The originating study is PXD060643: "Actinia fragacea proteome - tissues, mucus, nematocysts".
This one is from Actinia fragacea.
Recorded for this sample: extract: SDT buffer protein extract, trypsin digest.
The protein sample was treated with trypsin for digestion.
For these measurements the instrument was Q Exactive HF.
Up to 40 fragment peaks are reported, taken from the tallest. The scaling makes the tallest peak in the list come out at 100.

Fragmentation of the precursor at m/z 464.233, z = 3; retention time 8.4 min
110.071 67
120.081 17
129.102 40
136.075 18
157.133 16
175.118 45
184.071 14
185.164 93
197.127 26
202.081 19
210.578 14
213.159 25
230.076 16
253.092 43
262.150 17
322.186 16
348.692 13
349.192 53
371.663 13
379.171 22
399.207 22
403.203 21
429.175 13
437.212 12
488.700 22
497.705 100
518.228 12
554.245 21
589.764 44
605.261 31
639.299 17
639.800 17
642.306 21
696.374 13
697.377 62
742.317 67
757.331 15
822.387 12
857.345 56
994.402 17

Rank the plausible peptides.
LVAIHDHSNNDR (confidence 99%)

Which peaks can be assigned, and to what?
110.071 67 immonium H
120.081 17 ?
129.102 40 ?
136.075 18 ?
157.133 16 ?
175.118 45 y1
184.071 14 SN-H2O internal
185.164 93 a2
197.127 26 ?
202.081 19 SN internal
210.578 14 ?
213.159 25 b2
230.076 16 ND internal
253.092 43 HD internal
262.150 17 ?
322.186 16 AIH internal
348.692 13 ?
349.192 53 ?
371.663 13 y6++
379.171 22 ?
399.207 22 ?
403.203 21 ?
429.175 13 y7++
437.212 12 AIHD internal
488.700 22 y8-H2O++
497.705 100 y8++
518.228 12 y4
554.245 21 y9++
589.764 44 y10++
605.261 31 y5
639.299 17 y11++
639.800 17 y11++ 13C
642.306 21 ?
696.374 13 ?
697.377 62 ?
742.317 67 y6
757.331 15 ?
822.387 12 ?
857.345 56 y7
994.402 17 y8

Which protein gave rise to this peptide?
Uncharacterized protein LOC116306312 (LOC116306312, A0A6P8J3P4, Actinia tenebrosa), residues 104 to 115 (not unique: other genes encoding it, 1).

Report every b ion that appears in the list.
b2.

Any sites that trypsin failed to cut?
None.